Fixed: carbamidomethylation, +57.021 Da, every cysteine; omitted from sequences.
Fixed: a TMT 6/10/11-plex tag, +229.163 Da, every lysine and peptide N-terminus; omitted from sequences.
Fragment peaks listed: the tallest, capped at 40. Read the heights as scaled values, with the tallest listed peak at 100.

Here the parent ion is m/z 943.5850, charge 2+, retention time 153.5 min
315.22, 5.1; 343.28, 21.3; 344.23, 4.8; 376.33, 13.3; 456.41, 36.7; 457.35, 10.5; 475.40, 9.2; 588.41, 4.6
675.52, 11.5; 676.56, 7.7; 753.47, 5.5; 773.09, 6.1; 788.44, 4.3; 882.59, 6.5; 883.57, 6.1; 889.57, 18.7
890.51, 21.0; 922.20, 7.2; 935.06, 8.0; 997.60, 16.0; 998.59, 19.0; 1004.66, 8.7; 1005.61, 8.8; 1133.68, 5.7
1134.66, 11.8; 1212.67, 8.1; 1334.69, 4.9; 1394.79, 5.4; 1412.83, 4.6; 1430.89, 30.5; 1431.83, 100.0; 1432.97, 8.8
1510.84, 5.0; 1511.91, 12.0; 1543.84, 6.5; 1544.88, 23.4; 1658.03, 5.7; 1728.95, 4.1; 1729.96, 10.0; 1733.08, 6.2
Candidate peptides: {"ILPSLEDTLSLVK": "99%"}
Calculated mass: 1885.1542 Da | Error: +0.7 ppm | Intensity explained: 43% | Taxon: Homo sapiens
Peak assignments:
m/z 376.33: y1
m/z 475.40: y2
m/z 588.41: y3
m/z 675.52: y4
m/z 788.44: y5
m/z 889.57: y6
m/z 1004.66: y7
m/z 1133.68: y8
m/z 1430.89: y11
m/z 1543.84: y12
m/z 343.28: b1
m/z 456.41: b2
m/z 753.47: b5
m/z 882.59: b6
m/z 997.60: b7
m/z 1510.84: b12
m/z 1412.83: y11-H2O
m/z 1394.79: b11-NH3
m/z 315.22: a1

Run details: The sample derives from Homo sapiens. Recorded for this sample: fraction: 5. Digested with trypsin. Mass spectrometer Orbitrap Fusion Lumos, fragmentation CID. The fragment scans are low resolution (about ±0.5 m/z).